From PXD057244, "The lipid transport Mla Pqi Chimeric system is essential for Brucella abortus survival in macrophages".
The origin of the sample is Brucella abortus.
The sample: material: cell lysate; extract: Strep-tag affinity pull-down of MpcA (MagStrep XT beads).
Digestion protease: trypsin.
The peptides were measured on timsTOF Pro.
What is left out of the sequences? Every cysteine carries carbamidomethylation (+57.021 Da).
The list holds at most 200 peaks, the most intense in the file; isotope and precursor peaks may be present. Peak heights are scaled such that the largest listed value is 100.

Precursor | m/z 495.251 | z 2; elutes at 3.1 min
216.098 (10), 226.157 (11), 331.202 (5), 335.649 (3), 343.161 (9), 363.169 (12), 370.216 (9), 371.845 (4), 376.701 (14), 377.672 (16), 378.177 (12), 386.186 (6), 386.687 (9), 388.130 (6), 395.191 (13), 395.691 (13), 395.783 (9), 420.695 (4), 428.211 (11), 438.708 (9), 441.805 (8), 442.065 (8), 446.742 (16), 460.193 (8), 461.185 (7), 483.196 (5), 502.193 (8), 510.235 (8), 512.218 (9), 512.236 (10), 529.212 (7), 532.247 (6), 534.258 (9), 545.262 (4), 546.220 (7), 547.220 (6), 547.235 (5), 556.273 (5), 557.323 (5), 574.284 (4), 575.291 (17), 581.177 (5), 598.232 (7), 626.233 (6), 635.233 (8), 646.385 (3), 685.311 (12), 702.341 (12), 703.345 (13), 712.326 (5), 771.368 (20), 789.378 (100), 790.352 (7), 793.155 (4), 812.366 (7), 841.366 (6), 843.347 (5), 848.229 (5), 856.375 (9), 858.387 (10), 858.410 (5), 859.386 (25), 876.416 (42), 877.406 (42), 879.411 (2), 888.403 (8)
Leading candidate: LSSQENSPK - high
Mods: none
Molecular formula: C40H68N12O17
Calculated monoisotopic mass: 988.4825 Da
Matched intensity: 45%
Cleavages seen: 6 of 8
Protein's organism: Brucella abortus
Ion assignments:
- 216.098: int(SQ)
- 226.157: y2-H2O
- 331.202: y3
- 343.161: y6-NH3++
- 386.186: y7-H2O++
- 395.191: y7++
- 395.691: y7++ M+1
- 428.211: y4-NH3
- 438.708: y8++
- 545.262: b5
- 556.273: y5-H2O
- 574.284: y5
- 685.311: y6-NH3
- 702.341: y6
- 771.368: y7-H2O
- 789.378: y7
- 858.387: y8-H2O
- 859.386: y8-NH3
- 876.416: y8